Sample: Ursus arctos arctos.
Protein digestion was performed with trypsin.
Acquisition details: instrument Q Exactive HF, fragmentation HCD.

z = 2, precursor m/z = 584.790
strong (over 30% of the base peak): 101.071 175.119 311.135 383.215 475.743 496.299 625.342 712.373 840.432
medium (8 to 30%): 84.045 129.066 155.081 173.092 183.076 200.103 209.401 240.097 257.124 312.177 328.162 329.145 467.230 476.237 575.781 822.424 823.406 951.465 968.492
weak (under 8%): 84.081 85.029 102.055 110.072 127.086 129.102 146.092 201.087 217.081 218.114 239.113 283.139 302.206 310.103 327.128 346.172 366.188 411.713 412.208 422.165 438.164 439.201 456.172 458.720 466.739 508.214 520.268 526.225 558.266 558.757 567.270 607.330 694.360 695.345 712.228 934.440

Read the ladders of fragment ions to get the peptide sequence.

Precursor m/z = 584.790, charge = 2+, neutral mass = 1167.565 Da.

y ladder, starting at 19.018 for water plus a proton, read from the C-terminus:
y1 175.119: +156.101 = R
y2 312.177: +137.058 = H
y3 383.215: +71.038 = A
y4 496.299: +113.084 = L/I
y5 625.342: +129.043 = E
y6 712.373: +87.031 = S
y7 840.432: +128.059 = Q
y8 968.492: +128.060 = Q
From the final y ion to the whole peptide (MH+): 200.08 = possibly A + E

From a start of one proton (1.007), the b ions read from the N-terminal end:
b2 201.087: +200.080 = possibly A + E
b3 329.145: +128.058 = Q

Partial sequence: <200.080>QQSELAHR. L stands for leucine or isoleucine, which have the same mass.

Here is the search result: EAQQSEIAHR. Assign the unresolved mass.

Gap 200.080 -> EA (200.080)
Total: 1167.563 Da calculated, 1167.565 Da from the precursor.

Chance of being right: 99%
Marked peaks:
| m/z | ion |
|---|---|
| 84.045 | imm E-H2O |
| 101.071 | imm Q |
| 102.055 | a1 |
| 110.072 | imm H |
| 173.092 | a2 |
| 175.119 | y1 |
| 183.076 | b2-H2O |
| 200.103 | int(AQ) |
| 201.087 | b2 |
| 217.081 | int(SE) |
| 257.124 | int(QQ) |
| 311.135 | b3-H2O |
| 312.177 | y2 |
| 328.162 | int(AQQ) |
| 329.145 | b3 |
| 366.188 | y3-NH3 |
| 383.215 | y3 |
| 411.713 | y7-H2O++ |
| 412.208 | y7-NH3++ |
| 475.743 | y8-H2O++ |
| 476.237 | y8-NH3++ |
| 496.299 | y4 |
| 520.268 | y9++ |
| 526.225 | b5-H2O |
| 575.781 | prec-H2O++ |
| 607.330 | y5-H2O |
| 625.342 | y5 |
| 694.360 | y6-H2O |
| 695.345 | y6-NH3 |
| 712.373 | y6 |
| 822.424 | y7-H2O |
| 823.406 | y7-NH3 |
| 840.432 | y7 |
| 951.465 | y8-NH3 |
| 968.492 | y8 |